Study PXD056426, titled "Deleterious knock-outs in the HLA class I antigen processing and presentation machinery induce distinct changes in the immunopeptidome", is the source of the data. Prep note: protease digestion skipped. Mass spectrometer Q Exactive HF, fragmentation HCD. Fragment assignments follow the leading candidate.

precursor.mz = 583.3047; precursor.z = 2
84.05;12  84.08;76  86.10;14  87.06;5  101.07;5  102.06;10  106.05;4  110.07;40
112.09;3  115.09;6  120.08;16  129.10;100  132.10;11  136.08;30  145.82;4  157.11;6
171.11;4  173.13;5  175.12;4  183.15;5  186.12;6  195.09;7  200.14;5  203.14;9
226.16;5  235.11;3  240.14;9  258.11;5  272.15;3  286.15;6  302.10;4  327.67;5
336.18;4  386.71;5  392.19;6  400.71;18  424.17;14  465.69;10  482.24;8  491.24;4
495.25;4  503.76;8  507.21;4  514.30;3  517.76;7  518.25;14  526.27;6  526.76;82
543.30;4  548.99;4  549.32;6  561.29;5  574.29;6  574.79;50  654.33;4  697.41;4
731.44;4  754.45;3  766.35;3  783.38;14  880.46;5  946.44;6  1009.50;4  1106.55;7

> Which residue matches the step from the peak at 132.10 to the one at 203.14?
The match is alanine (A): gap 71.04, residue mass 71.04.

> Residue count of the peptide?
9 residues.

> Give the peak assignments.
{"y1": 132.10, "y2": 203.14, "y4": 495.25, "y7": 880.46, "y8": 1009.50, "b2": 286.15, "b4": 543.30, "b4²⁺": 272.15, "b5²⁺": 336.18, "b6²⁺": 400.71, "b7²⁺": 482.24, "b8²⁺": 517.76, "b4-NH3": 526.27, "b5-NH3": 654.33, "b5-NH3²⁺": 327.67, "b6-NH3": 783.38, "b6-NH3²⁺": 392.19, "b7-NH3": 946.44, "precursor-H2O²⁺": 574.29, "precursor-NH3²⁺": 574.79, "immonium E-H2O": 84.05, "immonium L/I": 86.10, "immonium Q": 101.07, "immonium E": 102.06, "immonium R-NH3": 112.09, "immonium Y": 136.08}

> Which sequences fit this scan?
RETRQEYAL (confidence 99%)

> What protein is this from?
V-type proton ATPase subunit H (ATP6V1H, Q9UI12), residues 299 to 307.